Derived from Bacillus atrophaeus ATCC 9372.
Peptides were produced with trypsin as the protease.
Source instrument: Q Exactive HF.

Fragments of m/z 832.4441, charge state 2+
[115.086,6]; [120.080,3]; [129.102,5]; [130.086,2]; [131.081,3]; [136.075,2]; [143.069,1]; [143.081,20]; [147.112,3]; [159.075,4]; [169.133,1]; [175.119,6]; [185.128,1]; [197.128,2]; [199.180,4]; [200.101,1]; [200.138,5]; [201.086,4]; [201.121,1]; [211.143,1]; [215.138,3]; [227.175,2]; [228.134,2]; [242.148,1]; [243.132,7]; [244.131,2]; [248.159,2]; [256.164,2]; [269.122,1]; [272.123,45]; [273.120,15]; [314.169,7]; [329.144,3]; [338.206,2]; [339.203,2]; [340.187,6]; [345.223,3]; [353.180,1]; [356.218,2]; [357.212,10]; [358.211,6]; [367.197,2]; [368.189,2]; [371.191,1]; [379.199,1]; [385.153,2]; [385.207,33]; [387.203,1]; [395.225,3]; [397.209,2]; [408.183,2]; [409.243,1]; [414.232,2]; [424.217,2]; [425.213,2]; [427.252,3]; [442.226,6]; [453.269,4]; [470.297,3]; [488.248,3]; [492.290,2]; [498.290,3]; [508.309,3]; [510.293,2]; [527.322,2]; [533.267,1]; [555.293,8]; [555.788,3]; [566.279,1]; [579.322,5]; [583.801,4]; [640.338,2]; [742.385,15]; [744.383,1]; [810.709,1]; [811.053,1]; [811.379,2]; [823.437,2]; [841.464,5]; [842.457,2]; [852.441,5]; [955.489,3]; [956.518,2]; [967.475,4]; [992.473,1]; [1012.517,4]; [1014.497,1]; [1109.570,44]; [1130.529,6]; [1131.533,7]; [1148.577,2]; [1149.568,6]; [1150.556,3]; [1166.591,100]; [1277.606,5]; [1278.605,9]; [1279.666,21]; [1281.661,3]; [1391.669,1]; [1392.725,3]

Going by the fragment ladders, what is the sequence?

Neutral precursor mass: 1662.874 Da, from m/z 832.4441 at charge 2+.

y series, read from the C-terminus, beginning at water plus a proton (19.018):
y1 175.119: +156.101 = R
y3 345.223: +170.104 = possibly A + V, or G + L/I
y4 492.290: +147.067 = F
y5 579.322: +87.032 = S
y6 742.385: +163.063 = Y
y8 955.489: +213.104 = possibly G + R, or N + V
y9 1012.517: +57.028 = G
y10 1109.570: +97.053 = P
y11 1166.591: +57.021 = G
y12 1279.666: +113.075 = L/I
Step from the last y ion to MH+: 384.21 = a stretch that the mass alone does not identify

b ladder from the N-terminus, baseline proton = 1.007:
b2 143.081: +142.074 = perhaps A + A
b3 272.123: +129.042 = E
b4 385.207: +113.084 = L/I
b5 498.290: +113.083 = L/I

Partial sequence: [142.074]ELLGPG[213.104]YSF[170.104]R. Leu and Ile weigh the same, so both are written L.

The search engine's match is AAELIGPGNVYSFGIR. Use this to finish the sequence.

Gap 142.074 -> AA (142.074)
Gap 213.104 -> NV (213.111)
Gap 170.104 -> GI (170.106)
The peptide's calculated mass is 1662.873 Da.

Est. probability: 0.99
Peak identities: 115.086: a2, 120.080: immonium F, 136.075: immonium Y, 143.081: b2, 175.119: y1, 199.180: int. LI-CO, 201.086: int. AE, 215.138: int. EL-CO, 227.175: int. LI, 243.132: int. EL, 244.131: a3, 269.122: int. PGN, 272.123: b3, 314.169: int. AEL, 338.206: int. ELI-H2O, 345.223: y3, 356.218: int. ELI, 357.212: a4, 367.197: b4-H2O, 368.189: int. PGNV, 385.207: b4, 427.252: int. AELI, 470.297: a5, 492.290: y4, 498.290: b5, 555.293: y10^2, 579.322: y5, 583.801: y11^2, 640.338: y12^2, 742.385: y6, 955.489: y8, 1012.517: y9, 1109.570: y10, 1148.577: y11-H2O, 1149.568: y11-NH3, 1166.591: y11, 1279.666: y12
Likely also present: SANIFYDGSAELFTK (2+, m/z 831.90): 147.112: y1, 159.075: b2, 248.159: y2, 273.120: b3, 395.225: y3, 508.309: y4, 533.267: b5, 852.441: y8, 967.475: y9, 1130.529: y10, 1277.606: y11